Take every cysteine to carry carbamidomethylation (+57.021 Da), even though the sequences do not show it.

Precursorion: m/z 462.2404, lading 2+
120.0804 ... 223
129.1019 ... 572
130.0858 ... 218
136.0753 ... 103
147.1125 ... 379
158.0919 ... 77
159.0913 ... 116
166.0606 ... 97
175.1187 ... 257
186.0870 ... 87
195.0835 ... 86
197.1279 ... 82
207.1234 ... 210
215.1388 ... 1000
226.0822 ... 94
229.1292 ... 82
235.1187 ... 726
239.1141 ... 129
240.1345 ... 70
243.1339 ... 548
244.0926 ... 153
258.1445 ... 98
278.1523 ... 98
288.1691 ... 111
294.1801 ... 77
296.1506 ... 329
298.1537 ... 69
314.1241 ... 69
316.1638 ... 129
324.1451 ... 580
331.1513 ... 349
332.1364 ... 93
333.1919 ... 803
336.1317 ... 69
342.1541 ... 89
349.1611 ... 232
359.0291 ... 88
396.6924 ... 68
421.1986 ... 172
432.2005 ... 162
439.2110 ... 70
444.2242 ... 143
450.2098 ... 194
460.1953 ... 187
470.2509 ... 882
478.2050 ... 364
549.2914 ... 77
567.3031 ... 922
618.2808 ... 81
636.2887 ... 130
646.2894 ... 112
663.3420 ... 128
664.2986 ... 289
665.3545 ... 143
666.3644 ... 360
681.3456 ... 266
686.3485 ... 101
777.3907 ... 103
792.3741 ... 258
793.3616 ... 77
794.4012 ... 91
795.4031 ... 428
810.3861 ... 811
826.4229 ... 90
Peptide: IENPHWK
Confidence: near certain
Mods: none
Error: +0.2 ppm
Backbone bonds with an ion: 6 of 6
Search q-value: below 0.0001
Observed mass: 922.466 Da
Residues the ladder does not order: none
What each peak is:
120.0804 ... 223 (n/a)
129.1019 ... 572 (y1-H2O)
130.0858 ... 218 (y1-NH3)
136.0753 ... 103 (n/a)
147.1125 ... 379 (y1)
158.0919 ... 77 (n/a)
159.0913 ... 116 (Imm-W)
166.0606 ... 97 (n/a)
175.1187 ... 257 (n/a)
186.0870 ... 87 (n/a)
195.0835 ... 86 (n/a)
197.1279 ... 82 (n/a)
207.1234 ... 210 (internal PH-CO)
215.1388 ... 1000 (a2)
226.0822 ... 94 (internal EN-H2O)
229.1292 ... 82 (n/a)
235.1187 ... 726 (internal PH)
239.1141 ... 129 (n/a)
240.1345 ... 70 (n/a)
243.1339 ... 548 (b2)
244.0926 ... 153 (internal EN)
258.1445 ... 98 (n/a)
278.1523 ... 98 (n/a)
288.1691 ... 111 (n/a)
294.1801 ... 77 (n/a)
296.1506 ... 329 (b5++)
298.1537 ... 69 (n/a)
314.1241 ... 69 (n/a)
316.1638 ... 129 (y2-NH3)
324.1451 ... 580 (internal HW)
331.1513 ... 349 (n/a)
332.1364 ... 93 (n/a)
333.1919 ... 803 (y2)
336.1317 ... 69 (n/a)
342.1541 ... 89 (n/a)
349.1611 ... 232 (internal NPH)
359.0291 ... 88 (n/a)
396.6924 ... 68 (y6-H2O++)
421.1986 ... 172 (internal PHW)
432.2005 ... 162 (n/a)
439.2110 ... 70 (n/a)
444.2242 ... 143 (n/a)
450.2098 ... 194 (n/a)
460.1953 ... 187 (n/a)
470.2509 ... 882 (y3)
478.2050 ... 364 (internal ENPH)
549.2914 ... 77 (y4-H2O)
567.3031 ... 922 (y4)
618.2808 ... 81 (n/a)
636.2887 ... 130 (n/a)
646.2894 ... 112 (n/a)
663.3420 ... 128 (n/a)
664.2986 ... 289 (n/a)
665.3545 ... 143 (n/a)
666.3644 ... 360 (n/a)
681.3456 ... 266 (y5)
686.3485 ... 101 (n/a)
777.3907 ... 103 (n/a)
792.3741 ... 258 (y6-H2O)
793.3616 ... 77 (y6-NH3)
794.4012 ... 91 (n/a)
795.4031 ... 428 (n/a)
810.3861 ... 811 (y6)
826.4229 ... 90 (n/a)

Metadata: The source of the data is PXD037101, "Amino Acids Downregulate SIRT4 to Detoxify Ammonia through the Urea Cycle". The sample under study is from Mus musculus. The sample: material: liver; extract: carbamyl-lysine peptide immunoenrichment. Protein digestion was performed with trypsin. Instrument: Orbitrap Fusion Lumos; fragmentation: HCD.